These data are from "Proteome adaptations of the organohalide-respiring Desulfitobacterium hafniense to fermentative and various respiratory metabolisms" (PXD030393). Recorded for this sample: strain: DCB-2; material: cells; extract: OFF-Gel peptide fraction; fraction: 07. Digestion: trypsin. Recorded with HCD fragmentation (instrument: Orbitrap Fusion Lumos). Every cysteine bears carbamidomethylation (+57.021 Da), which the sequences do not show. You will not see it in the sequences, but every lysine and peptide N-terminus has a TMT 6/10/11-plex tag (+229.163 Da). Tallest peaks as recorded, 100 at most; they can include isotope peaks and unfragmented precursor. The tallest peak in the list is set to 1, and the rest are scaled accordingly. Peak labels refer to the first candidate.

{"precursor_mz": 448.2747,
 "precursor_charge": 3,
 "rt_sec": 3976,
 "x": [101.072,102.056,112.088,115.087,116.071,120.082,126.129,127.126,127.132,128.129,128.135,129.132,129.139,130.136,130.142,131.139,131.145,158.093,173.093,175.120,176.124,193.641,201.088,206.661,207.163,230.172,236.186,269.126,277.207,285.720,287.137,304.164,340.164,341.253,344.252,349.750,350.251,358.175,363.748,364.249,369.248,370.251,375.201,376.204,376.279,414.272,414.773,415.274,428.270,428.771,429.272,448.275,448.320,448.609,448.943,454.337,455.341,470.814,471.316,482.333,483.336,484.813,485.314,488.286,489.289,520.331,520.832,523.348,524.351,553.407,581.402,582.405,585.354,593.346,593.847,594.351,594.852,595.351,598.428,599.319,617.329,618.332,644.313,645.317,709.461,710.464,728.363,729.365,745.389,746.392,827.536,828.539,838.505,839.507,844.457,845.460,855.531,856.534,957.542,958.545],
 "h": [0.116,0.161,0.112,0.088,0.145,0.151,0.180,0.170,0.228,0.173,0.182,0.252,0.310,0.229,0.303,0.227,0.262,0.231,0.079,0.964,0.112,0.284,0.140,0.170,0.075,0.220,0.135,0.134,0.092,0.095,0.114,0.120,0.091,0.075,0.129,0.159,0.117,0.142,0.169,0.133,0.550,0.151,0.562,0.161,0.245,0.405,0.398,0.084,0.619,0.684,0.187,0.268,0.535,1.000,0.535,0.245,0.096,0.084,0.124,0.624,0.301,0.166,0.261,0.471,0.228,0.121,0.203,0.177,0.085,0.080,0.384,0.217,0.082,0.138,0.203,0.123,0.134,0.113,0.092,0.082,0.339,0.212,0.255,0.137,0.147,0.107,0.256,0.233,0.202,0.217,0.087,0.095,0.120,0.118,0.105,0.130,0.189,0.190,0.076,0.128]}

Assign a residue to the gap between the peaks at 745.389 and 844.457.
gap=99.068; residue=valine (V); residue mass=99.068

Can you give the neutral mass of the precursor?
1341.802 Da, from (m/z − 1.00728) × 3.

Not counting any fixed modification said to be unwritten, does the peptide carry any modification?
None.

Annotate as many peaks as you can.
imm. Q	101.072
imm. E	102.056
imm. R-NH3	112.088
reporter ion	126.129
reporter ion	127.126
reporter ion	127.132
reporter ion	128.129
reporter ion	128.135
reporter ion	129.132
reporter ion	129.139
reporter ion	130.136
reporter ion	130.142
reporter ion	131.139
reporter ion	131.145
y1-NH3	158.093
internal AE-CO	173.093
y1	175.120
y1 13C	176.124
b1^2+	193.641
internal AE	201.088
whole tag	230.172
y2-NH3	287.137
y2	304.164
y3-NH3	358.175
b4^2+	363.748
b4^2+ 13C	364.249
y3	375.201
y3 13C	376.204
b5^2+	428.270
precursor^3+	448.275
b2-NH3	482.333
b2-NH3 13C	483.336
b6^2+	484.813
y4	488.286
y4 13C	489.289
b7^2+	520.331
b3-NH3	581.402
b3-NH3 13C	582.405
b3	598.428
y5-H2O	599.319
y5	617.329
y5 13C	618.332
b4-NH3	709.461
b4-NH3 13C	710.464
y6-NH3	728.363
y6-NH3 13C	729.365
y6	745.389
a5	827.536
b5-NH3	838.505
b5-NH3 13C	839.507
y7	844.457
b5	855.531
b5 13C	856.534
y8	957.542

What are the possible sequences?
RLVQEIAER
Probability correct: 99%
Close rivals: none

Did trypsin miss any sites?
The sequence shows 1: after R1.

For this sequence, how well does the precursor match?
Computed m/z 448.2717, giving +6.8 ppm error.